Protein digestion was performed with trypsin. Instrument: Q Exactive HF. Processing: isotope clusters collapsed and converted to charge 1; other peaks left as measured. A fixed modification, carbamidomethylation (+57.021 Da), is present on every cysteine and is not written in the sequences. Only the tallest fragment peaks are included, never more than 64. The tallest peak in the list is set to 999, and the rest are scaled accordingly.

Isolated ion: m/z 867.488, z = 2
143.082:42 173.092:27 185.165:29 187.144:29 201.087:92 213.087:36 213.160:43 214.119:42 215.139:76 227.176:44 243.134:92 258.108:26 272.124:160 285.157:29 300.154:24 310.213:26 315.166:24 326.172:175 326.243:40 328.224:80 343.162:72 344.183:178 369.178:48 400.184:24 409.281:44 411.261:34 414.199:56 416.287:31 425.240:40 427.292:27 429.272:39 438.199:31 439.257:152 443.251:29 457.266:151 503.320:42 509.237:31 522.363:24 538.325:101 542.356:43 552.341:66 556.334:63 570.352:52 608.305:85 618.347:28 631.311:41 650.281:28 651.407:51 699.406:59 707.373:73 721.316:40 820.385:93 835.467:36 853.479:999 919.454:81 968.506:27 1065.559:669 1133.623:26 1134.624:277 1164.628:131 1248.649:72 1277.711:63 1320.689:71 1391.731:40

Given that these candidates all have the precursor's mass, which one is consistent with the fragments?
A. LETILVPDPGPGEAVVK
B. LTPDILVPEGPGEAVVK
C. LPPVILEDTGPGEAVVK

LETILVPDPGPGEAVVK, choice A.

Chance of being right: 99%
Ions assigned:
ion	m/z
y9	853.479
y11	1065.559
b3	344.183
b3-H2O	326.172
b4-H2O	439.257
b4	457.266
y12	1164.628
internal EA	201.087
b2	243.134
y3-NH3	328.224
a2	215.139
b5-H2O	552.341
y13	1277.711
y7	699.406
b5	570.352
b6-H2O	651.407
internal IL	227.176
a5	542.356
internal LV	213.160
internal LVPD	425.240
internal ILV	326.243
a4	429.272
internal PD	213.087
y9-H2O	835.467
internal PGPGE	438.199
y4	416.287
internal PGPGEA	509.237
internal LV-CO	185.165
y10	968.506
internal EA-CO	173.092
internal TILV	427.292
internal GEA	258.108
internal LVP	310.213
internal EAV	300.154